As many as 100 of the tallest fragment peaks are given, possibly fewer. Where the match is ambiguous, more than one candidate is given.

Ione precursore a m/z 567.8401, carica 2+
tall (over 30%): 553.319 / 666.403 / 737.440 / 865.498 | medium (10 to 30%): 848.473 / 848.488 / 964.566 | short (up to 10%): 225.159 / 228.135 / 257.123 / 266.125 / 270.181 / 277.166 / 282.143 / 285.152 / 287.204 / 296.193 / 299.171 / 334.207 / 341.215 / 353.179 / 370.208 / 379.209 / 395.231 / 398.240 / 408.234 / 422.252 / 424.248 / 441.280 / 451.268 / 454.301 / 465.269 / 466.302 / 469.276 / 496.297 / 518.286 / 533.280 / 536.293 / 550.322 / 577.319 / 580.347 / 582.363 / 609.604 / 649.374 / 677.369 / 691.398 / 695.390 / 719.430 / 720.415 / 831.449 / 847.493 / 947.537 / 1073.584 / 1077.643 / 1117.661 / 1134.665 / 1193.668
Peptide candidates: {"GLVQALGAHLR": "confident"}
Molecular formula: C50H87N17O13; Calculated mass: 1133.6669 Da; Precursor error: -1.1 ppm; Bonds covered: 7 of 10; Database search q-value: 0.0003; Protein: C-1-tetrahydrofolate synthase, cytoplasmic (Mthfd1, Q922D8); Protein's organism: Mus musculus; Residues the ladder does not order: A8-R11
Ion assignments: 228.135: int. VQ; 266.125: int. GAH; 270.181: b3+; 277.166: y5++; 299.171: int. VQA; 341.215: int. LVQ; 370.208: int. QALG; 379.209: int. LGAH; 398.240: b4+; 408.234: y3-NH3+; 441.280: a5+; 451.268: b5-H2O+; 469.276: b5+; 496.297: y4+; 536.293: y5-NH3+; 553.319: y5+; 582.363: b6+; 649.374: y6-NH3+; 666.403: y6+; 720.415: y7-NH3+; 737.440: y7+; 848.473: y8-NH3+; 865.498: y8+; 947.537: y9-NH3+; 964.566: y9+; 1077.643: y10+; 1134.665: prec+

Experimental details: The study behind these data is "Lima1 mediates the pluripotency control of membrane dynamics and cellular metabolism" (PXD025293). Organism of origin: Mus musculus. Sample conditions: treatment: proximity-dependent biotinylation of Lima1 interactors; extract: anti-biotin antibody enrichment of biotinylated peptides. Peptides were generated by digestion with trypsin. These spectra were measured on timsTOF Pro. Charge deconvolution was applied to those fragments whose charge was readable.